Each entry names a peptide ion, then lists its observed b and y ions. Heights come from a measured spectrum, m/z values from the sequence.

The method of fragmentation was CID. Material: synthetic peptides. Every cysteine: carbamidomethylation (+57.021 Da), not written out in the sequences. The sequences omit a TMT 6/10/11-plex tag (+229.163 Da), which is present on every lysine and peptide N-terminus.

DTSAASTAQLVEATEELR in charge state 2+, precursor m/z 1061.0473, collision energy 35
345.197 35 b1
417.246 17 y3
446.245 18 b2
530.288 1 y9++
533.277 47 b3
546.288 8 y4
604.314 79 b4
629.836 3 y11++
647.336 35 y5
675.351 94 b5
718.373 100 y6
759.394 1 y14++
762.383 42 b6
838.429 1 y16++
847.416 75 y7
863.431 31 b7
888.952 2 y17++
934.468 44 b8
946.484 62 y8
1062.526 21 b9
1175.611 67 b10
1187.627 45 y10
1258.664 62 y11
1274.679 68 b11
1359.711 48 y12
1403.722 64 b12
1446.743 96 y13
1474.759 22 b13
1517.781 62 y14
1575.806 6 b14
1588.818 29 y15
1675.850 28 y16
1704.849 7 b15
1776.897 42 y17
1833.891 20 b16
1946.976 14 b17

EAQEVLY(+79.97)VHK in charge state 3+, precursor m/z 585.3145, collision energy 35
257.171 28 y2++
306.705 9 y3++
359.213 7 b1
376.276 64 y1
428.220 36 y4++
430.250 7 b2
484.762 41 y5++
513.335 100 y2
534.296 28 y6++
558.308 50 b3
598.818 2 y7++
612.403 27 y3
687.351 50 b4
689.834 21 b9++
698.365 14 y9++
786.419 74 b5
855.433 20 y4
899.504 37 b6
968.517 9 y5
1067.585 1 y6
1142.533 14 b7
1241.602 13 b8

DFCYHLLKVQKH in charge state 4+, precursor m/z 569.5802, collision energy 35
345.197 10 b1
370.734 1 y4++
404.273 3 y6+++
441.967 13 y7+++
476.713 42 b5++
487.654 18 y8+++
492.266 5 b2
512.620 34 b8+++
513.335 27 y2
533.255 30 b6++
542.008 13 y9+++
545.642 25 b9+++
549.363 41 y5++
588.329 15 b10+++
589.797 9 b7++
595.352 3 y10+++
605.905 66 y6++
641.393 12 y3
644.375 24 y11+++
652.296 23 b3
662.447 100 y7++
707.415 67 b11+++
730.977 14 y8++
740.462 13 y4
768.426 6 b8++
812.509 4 y9++
815.360 38 b4
817.960 6 b9++
881.989 3 b10++
892.524 1 y10++
952.418 5 b5

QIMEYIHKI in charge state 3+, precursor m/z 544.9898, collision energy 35
313.713 71 y3++
358.229 2 b1
370.255 12 y4++
451.787 29 y5++
471.313 12 b2
489.360 93 y2
516.308 5 y6++
572.805 40 b7++
602.353 10 b3
626.419 100 y3
638.370 2 y8++
731.396 74 b4
739.503 21 y4
894.459 62 b5
1007.543 55 b6

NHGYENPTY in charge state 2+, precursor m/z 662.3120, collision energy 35
283.129 6 y2
344.213 3 b1
351.182 2 b4++
380.182 43 y3
415.703 4 b5++
472.725 50 b6++
481.272 9 b2
494.225 11 y4
521.251 37 b7++
538.294 4 b3
571.775 70 b8++
623.267 1 y5
701.357 11 b4
786.330 1 y6
830.399 30 b5
843.352 3 y7
944.442 100 b6
980.411 2 y8

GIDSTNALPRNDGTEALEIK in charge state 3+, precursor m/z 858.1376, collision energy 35
287.192 4 b1
376.276 10 y1
400.276 3 b2
466.287 3 y6++
489.360 15 y2
515.303 37 b3
516.811 7 y7++
545.321 1 y8++
602.335 3 b4
618.402 10 y3
627.854 6 b10++
659.856 1 y10++
684.875 3 b11++
703.382 2 b5
731.486 4 y4
737.907 1 y11++
742.389 100 b12++
770.899 5 b13++
786.433 12 y12++
802.524 15 y5
817.425 5 b6
821.423 12 b14++
842.975 6 y13++
878.494 2 y14++
885.945 17 b15++
888.462 8 b7
921.463 9 b16++
931.566 3 y6
935.515 3 y15++
978.005 8 b17++
986.039 2 y16++
1001.547 18 b8
1029.555 66 y17++
1032.614 2 y7
1042.526 30 b18++
1087.068 14 y18++
1089.635 40 y8
1099.068 13 b19++
1143.611 4 y19++
1204.662 4 y9
1318.705 2 y10
1474.806 1 y11
1483.770 5 b12
1571.859 1 y12